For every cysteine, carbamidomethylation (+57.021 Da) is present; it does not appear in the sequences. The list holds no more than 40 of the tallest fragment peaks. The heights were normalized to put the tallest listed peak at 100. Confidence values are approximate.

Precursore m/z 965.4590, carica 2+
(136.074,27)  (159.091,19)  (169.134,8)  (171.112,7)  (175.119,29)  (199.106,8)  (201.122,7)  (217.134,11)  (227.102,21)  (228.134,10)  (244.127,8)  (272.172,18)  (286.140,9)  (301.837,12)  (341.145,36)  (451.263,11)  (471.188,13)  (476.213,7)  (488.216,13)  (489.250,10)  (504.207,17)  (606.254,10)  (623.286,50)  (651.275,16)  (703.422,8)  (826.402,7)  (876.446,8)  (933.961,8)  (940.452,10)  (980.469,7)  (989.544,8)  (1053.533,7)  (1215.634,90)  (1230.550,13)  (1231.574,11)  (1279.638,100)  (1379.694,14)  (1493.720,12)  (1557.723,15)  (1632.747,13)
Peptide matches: {"FPENYPELNLM[Oxidation]DLYR": "99%"}
Monoisotopic mass: 1928.8979 Da | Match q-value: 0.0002 | Protein match: arginine--tRNA ligase (SMACR_08028, A0A8S8ZRE2) | Observed mass: 1928.903 Da | Order not shown by the fragments: F1-N4, P6-E7, L10-D12, L13-Y14
Labelled peaks:
- 136.074: Y immonium
- 175.119: y1
- 217.134: a2
- 341.145: int(PEN)
- 451.263: y3
- 471.188: b4-NH3
- 488.216: b4
- 504.207: int(PENY)
- 651.275: b5
- 826.402: y6
- 940.452: y7
- 989.544: y8-CH4SO
- 1053.533: y8
- 1215.634: y10-CH4SO
- 1279.638: y10

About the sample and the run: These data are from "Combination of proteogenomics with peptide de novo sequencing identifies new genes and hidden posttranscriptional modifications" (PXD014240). Sample from Sordaria macrospora. Recorded for this sample: strain: R19027 (wild type); genotype: wild type; genome: PRJNA391581; material: mycelium; time: 7 days; medium: BMM liquid medium; method: trypsin digestion, pH 8. Enzyme: trypsin.